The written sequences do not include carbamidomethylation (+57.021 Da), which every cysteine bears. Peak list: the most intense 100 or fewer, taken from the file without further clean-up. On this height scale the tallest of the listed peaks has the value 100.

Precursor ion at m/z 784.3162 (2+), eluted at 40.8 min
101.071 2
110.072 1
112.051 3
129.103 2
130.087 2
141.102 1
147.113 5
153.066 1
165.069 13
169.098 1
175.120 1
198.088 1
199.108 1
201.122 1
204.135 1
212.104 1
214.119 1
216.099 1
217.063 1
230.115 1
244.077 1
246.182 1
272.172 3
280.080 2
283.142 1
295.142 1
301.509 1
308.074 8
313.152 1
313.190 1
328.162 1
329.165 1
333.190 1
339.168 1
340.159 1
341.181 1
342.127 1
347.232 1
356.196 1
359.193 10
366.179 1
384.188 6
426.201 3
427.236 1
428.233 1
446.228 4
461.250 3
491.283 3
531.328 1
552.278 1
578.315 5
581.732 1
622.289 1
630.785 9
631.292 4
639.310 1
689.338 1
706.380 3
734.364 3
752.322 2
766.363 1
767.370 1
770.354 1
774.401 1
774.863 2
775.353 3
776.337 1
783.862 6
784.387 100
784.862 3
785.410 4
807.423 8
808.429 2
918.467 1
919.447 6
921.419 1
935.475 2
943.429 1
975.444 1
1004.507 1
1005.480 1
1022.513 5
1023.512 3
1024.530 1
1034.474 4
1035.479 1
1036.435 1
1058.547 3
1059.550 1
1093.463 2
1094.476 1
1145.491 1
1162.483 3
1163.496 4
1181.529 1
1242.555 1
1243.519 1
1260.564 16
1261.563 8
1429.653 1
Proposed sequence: M[Oxidation]CPEDGQCIQASR (prob. 99%)
Mass error: -3.0 ppm; Share of listed intensity explained: 22%; Source protein: Acylglycerol kinase, mitochondrial (AGK, A0A8V0YKJ3); Position in protein: 360-372; Neutral mass: 1566.618 Da; Termini: one end was not made by the enzyme; Residues the ladder does not order: M1-C2, P3-E4, G6-Q7, C8-I9, A11-S12
Peak identities: y1 +R 175.120; y3 +AS 333.190; y4 +Q 461.250; y6 +CI 734.364; y8 +GQ 919.447; y9 +D 1034.474; y11 +PE 1260.564; y11++ 630.785; b2 +M[Oxidation]C 308.074; y10-H2O 1145.491; y11-H2O 1242.555; b2-CH4SO 244.077; a2 280.080; prec-CH4SO++ 752.322; internal IQA 313.190; imm. Q 101.071; y11++ iso1 631.292; y9 iso1 1035.479; y11 iso1 1261.563

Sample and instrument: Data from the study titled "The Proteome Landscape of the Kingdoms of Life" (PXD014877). Conditions of this sample: organism: Gallus gallus; fraction: high-pH fraction 7. Proteolytic enzyme: trypsin. Fragmentation by HCD; spectra measured on Q Exactive.